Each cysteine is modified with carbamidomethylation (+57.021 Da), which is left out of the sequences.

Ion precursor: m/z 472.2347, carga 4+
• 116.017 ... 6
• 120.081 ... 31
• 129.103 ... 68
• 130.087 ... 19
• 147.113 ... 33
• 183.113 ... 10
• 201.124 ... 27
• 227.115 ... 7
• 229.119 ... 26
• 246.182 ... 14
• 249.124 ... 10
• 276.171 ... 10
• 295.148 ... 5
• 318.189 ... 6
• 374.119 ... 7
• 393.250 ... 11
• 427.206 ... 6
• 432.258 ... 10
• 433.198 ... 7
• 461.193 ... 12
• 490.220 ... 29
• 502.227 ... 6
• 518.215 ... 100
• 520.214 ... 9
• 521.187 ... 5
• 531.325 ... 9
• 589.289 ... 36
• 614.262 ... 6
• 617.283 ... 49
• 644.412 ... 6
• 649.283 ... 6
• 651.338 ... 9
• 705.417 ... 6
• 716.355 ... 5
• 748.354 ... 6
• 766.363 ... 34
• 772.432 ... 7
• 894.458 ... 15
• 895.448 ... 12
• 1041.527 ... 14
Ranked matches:
1. SRGCGVVEFKDEEFVK (confidence 99%)
Molecular formula: C82H128N22O27S; Precursor mass error: +3.0 ppm; Explained intensity: 83%; Residues the ladder does not order: S1-C4
What each peak is:
mz,ion
120.081,imm(F)
129.103,y1-H2O
130.087,y1-NH3
147.113,y1
201.124,VE-CO internal
227.115,b2-NH3
229.119,VE internal
246.182,y2
276.171,FK internal
374.119,DEE internal
393.250,y3
433.198,a4
461.193,b4
490.220,a5
518.215,b5
521.187,DEEF internal
589.289,a6
617.283,b6
651.338,y5
716.355,b7
748.354,y6-H2O
766.363,y6
894.458,y7
1041.527,y8

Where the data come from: The origin of the sample is Homo sapiens. Cleaved with trypsin. Fragmentation mode: HCD.